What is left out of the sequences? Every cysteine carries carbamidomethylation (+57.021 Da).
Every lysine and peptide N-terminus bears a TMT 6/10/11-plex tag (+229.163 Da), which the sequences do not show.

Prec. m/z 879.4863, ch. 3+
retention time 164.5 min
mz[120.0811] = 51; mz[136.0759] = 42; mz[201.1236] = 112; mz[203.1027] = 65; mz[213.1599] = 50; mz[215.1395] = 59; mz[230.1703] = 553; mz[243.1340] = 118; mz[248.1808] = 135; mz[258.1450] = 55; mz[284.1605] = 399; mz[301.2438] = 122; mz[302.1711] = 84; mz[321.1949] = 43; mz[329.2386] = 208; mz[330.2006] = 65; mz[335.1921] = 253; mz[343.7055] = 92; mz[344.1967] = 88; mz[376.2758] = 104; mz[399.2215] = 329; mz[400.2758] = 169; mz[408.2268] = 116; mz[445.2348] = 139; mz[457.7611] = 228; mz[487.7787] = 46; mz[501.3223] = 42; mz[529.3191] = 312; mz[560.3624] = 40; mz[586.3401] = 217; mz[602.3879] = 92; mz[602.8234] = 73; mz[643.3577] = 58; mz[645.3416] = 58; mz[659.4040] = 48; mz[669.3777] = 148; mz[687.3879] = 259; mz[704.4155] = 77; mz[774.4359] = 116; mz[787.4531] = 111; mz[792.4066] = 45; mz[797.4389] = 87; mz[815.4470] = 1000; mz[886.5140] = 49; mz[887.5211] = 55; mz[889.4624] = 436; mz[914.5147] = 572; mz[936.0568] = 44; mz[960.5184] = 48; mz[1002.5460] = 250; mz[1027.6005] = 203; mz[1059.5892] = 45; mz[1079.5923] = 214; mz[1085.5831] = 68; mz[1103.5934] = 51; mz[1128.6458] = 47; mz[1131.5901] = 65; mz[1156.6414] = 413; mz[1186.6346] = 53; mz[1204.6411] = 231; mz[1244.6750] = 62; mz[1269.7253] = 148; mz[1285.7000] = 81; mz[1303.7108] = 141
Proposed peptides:
#1 VAEGTQVLELPFKGDDITM(ox)V	90%
Chemical formula: C112[13C]8H196N24[15N]2O37S | Calculated monoisotopic mass: 2635.4185 Da | Error: +7.1 ppm | Cleavages seen: 12 of 19 | Source protein: Antithrombin-III (SERPINC1, P01008) | Position in protein: 295-314 | Protein's organism: Homo sapiens | Termini: one end was not made by the enzyme | Residues whose order the peaks leave open: P11-K13, G14-D16, I17-V20
Marked peaks: Imm-F = 120.08, y2-CH4SO = 201.12, int. VL = 213.16, int. IT = 215.14, whole tag = 230.17, int. LE = 243.13, a1 = 301.24, y3-CH4SO = 302.17, b1 = 329.24, b2 = 400.28, a3 = 501.32, b3 = 529.32, b4 = 586.34, int. PFK = 602.39, int. KGDD = 645.34, int. PFKG = 659.40, b5-H2O = 669.38, b5 = 687.39, int. PFKGD = 774.44, a6 = 787.45, b6-H2O = 797.44, b6 = 815.45, a7 = 886.51, a7 M+1 = 887.52, int. PFKGDD = 889.46, b7 = 914.51, b13++ = 936.06, b8 = 1027.60, y8-CH4SO = 1059.59, b16++ = 1079.59, a9 = 1128.65, b9 = 1156.64, b10 = 1269.73, y10-CH4SO = 1303.71

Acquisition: The origin of the sample is Homo sapiens. The sample: material: lung tissue; clinical group: never-smoker lung adenocarcinoma without EGFR or ALK alteration; extract: tryptic peptides, high-pH reversed-phase fraction, global proteome; fraction: 21. Enzymatic digestion was performed using trypsin. Mass spectrometer Q Exactive, fragmentation HCD.